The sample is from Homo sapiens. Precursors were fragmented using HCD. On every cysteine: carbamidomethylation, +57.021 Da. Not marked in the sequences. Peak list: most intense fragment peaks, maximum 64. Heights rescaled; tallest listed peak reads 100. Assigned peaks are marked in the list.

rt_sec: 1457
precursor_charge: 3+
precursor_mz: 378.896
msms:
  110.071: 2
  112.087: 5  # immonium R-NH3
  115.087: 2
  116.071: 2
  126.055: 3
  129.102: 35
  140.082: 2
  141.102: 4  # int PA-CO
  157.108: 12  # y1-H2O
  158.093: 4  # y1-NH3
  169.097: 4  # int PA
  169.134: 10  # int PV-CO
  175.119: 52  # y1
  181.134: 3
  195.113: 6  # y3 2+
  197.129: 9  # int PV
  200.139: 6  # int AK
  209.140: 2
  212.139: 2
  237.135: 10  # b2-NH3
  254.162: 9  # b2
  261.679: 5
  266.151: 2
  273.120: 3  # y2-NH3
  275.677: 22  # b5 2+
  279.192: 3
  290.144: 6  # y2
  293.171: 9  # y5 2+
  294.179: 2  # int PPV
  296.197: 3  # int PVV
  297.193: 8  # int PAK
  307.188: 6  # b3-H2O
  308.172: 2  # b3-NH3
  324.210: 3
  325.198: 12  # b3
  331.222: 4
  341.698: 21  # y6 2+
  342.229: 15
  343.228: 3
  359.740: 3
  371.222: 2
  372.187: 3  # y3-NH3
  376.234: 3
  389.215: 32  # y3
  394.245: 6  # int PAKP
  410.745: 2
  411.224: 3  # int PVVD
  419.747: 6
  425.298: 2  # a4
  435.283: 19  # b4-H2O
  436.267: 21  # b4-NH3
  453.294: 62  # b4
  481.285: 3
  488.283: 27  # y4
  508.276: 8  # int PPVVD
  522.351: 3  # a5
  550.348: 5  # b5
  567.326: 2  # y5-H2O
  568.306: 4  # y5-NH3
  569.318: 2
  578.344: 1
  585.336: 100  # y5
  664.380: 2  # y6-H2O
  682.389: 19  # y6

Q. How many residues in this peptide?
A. Length: 10 residues.

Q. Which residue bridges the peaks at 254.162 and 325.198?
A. A gap of 71.036 fits alanine (A), residue mass 71.037.

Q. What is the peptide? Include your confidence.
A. RPAKPPVVDR
Assignment confidence: 0.99

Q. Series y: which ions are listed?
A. y1, y2, y3, y4, y5 and y6.

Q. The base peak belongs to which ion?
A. The peak at m/z 585.336 is assigned to y5, which represents the last 5 residues (PVVDR), charge 1+.

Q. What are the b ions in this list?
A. b2, b3, b4 and b5.